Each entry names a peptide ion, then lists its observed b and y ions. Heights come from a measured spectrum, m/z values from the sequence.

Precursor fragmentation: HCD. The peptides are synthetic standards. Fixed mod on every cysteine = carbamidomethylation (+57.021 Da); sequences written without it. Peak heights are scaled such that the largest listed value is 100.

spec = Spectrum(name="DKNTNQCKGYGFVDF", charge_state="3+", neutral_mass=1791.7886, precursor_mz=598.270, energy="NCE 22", ms2=[
    (814.362, 100, "b14²⁺"),
    (756.849, 70, "b13²⁺"),
    (281.113, 57, "y2"),
    (166.086, 56, "y1"),
    (707.314, 35, "b12²⁺"),
    (633.780, 6, "b11²⁺"),
    (573.263, 4, "b5"),
    (605.269, 4, "b10²⁺"),
    (351.164, 3, "b6²⁺"),
    (380.182, 3, "y3"),
    (701.321, 3, "b6"),
    (459.220, 2, "b4"),
    (523.738, 2, "b9²⁺"),
    (861.352, 2, "b7")
])

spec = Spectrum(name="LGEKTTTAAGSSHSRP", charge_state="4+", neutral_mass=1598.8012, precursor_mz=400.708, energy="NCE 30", ms2=[
    (399.696, 100, "y8²⁺"),
    (727.348, 91, "y7"),
    (364.178, 80, "y7²⁺"),
    (496.263, 80, "y4"),
    (435.215, 64, "y9²⁺"),
    (359.204, 57, "y3"),
    (798.385, 51, "y8"),
    (583.295, 43, "y5"),
    (248.635, 36, "y4²⁺"),
    (335.667, 30, "y6²⁺"),
    (536.263, 29, "y11²⁺"),
    (292.151, 28, "y5²⁺"),
    (670.327, 27, "y6"),
    (434.225, 26, "y13³⁺"),
    (586.786, 26, "y12²⁺"),
    (485.739, 23, "y10²⁺"),
    (869.422, 22, "y9"),
    (650.834, 15, "y13²⁺"),
    (171.113, 11, "b2"),
    (970.470, 9, "y10"),
    (116.071, 8, "y1"),
    (272.172, 8, "y2"),
    (477.239, 5, "y14³⁺"),
    (630.346, 5, "b6"),
    (731.393, 5, "b7")
])

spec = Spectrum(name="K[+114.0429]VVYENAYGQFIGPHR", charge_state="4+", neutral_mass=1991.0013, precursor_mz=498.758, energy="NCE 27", ms2=[
    (466.252, 100, "y4"),
    (456.246, 97, "y8²⁺"),
    (537.778, 69, "y9²⁺"),
    (726.405, 52, "y6"),
    (579.336, 48, "y5"),
    (441.282, 36, "b3"),
    (733.388, 35, "b5"),
    (604.345, 32, "b4"),
    (847.431, 28, "b6"),
    (573.296, 24, "y10²⁺"),
    (911.485, 22, "y8"),
    (918.468, 22, "b7"),
    (342.214, 20, "b2"),
    (409.231, 20, "y3"),
    (175.119, 14, "y1"),
    (630.318, 12, "y11²⁺"),
    (358.854, 11, "y9³⁺"),
    (427.735, 11, "y7²⁺"),
    (363.706, 9, "y6²⁺"),
    (424.219, 9, "b6²⁺"),
    (367.198, 6, "b5²⁺"),
    (459.738, 6, "b7²⁺"),
    (233.630, 4, "y4²⁺"),
    (290.172, 4, "y5²⁺")
])

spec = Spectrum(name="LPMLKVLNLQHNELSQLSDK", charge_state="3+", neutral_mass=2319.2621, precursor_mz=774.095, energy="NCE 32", ms2=[
    (933.508, 100, "y16²⁺"),
    (349.172, 83, "y3"),
    (342.185, 74, "b3"),
    (585.791, 72, "y10²⁺"),
    (1033.516, 70, "y9"),
    (869.460, 68, "y15²⁺"),
    (1055.570, 68, "y18²⁺"),
    (211.144, 64, "b2"),
    (790.430, 62, "y7"),
    (1170.575, 57, "y10"),
    (990.050, 53, "y17²⁺"),
    (819.926, 45, "y14²⁺"),
    (147.113, 43, "y1"),
    (765.927, 36, "b13²⁺"),
    (919.473, 36, "y8"),
    (455.269, 32, "b4"),
    (462.256, 32, "y4"),
    (677.346, 32, "y6"),
    (262.140, 26, "y2"),
    (682.432, 26, "b6"),
    (763.384, 23, "y13²⁺"),
    (930.014, 21, "b16²⁺"),
    (1104.096, 19, "y19²⁺"),
    (701.405, 17, "b12²⁺"),
    (583.364, 15, "b5"),
    (1298.634, 13, "y11"),
    (909.559, 9, "b8"),
    (1150.702, 9, "b10"),
    (590.314, 6, "y5"),
    (649.820, 6, "y11²⁺"),
    (706.362, 6, "y12²⁺"),
    (795.516, 6, "b7"),
    (822.469, 6, "b14²⁺"),
    (1087.586, 6, "b19²⁺")
])

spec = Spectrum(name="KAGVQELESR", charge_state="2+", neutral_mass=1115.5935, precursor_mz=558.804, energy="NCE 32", ms2=[
    (988.506, 100, "y9"),
    (917.469, 93, "y8"),
    (761.379, 55, "y6"),
    (262.151, 50, "y2"),
    (633.320, 24, "y5"),
    (504.278, 17, "y4"),
    (855.457, 15, "b8"),
    (200.139, 13, "b2"),
    (860.447, 12, "y7"),
    (356.229, 10, "b4"),
    (391.194, 8, "y3"),
    (175.119, 7, "y1"),
    (613.330, 5, "b6"),
    (257.161, 4, "b3"),
    (484.288, 3, "b5"),
    (726.414, 3, "b7"),
    (942.489, 2, "b9"),
    (381.193, 1, "y6²⁺"),
    (494.757, 1, "y9²⁺")
])